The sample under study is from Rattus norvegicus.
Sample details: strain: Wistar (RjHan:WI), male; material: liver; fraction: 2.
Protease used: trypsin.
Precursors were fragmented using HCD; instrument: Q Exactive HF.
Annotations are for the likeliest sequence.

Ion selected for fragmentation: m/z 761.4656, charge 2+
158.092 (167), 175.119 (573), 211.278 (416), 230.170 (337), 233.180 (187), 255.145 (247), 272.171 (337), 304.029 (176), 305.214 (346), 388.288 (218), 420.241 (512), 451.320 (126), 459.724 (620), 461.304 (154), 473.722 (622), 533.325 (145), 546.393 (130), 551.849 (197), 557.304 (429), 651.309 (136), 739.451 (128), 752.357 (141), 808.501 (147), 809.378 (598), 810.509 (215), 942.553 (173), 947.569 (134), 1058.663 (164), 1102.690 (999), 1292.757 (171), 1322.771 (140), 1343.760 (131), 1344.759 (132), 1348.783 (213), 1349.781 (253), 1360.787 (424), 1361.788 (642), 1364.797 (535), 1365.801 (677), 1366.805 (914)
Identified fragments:
| m/z | ion |
|---|---|
| 175.119 | y1 |
| 272.171 | y2 |
| 557.304 | y5 |
| 1102.690 | y7 |
| 551.849 | y7 2+ |
| 420.241 | b1 |
| 533.325 | b2 |
| 158.092 | y1-NH3 |
| 255.145 | y2-NH3 |
| 305.214 | cleaved tag |
Proposed sequence: [TMTpro]-DLK[TMTpro]PSTPR, probability 0.99
Molecular formula: C55[13C]14H118N14[15N]4O19 | Monoisotopic mass: 1520.9172 Da | Error: -0.3 ppm | Intensity explained: 30% | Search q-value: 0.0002 | Residues whose order the peaks leave open: P4-T6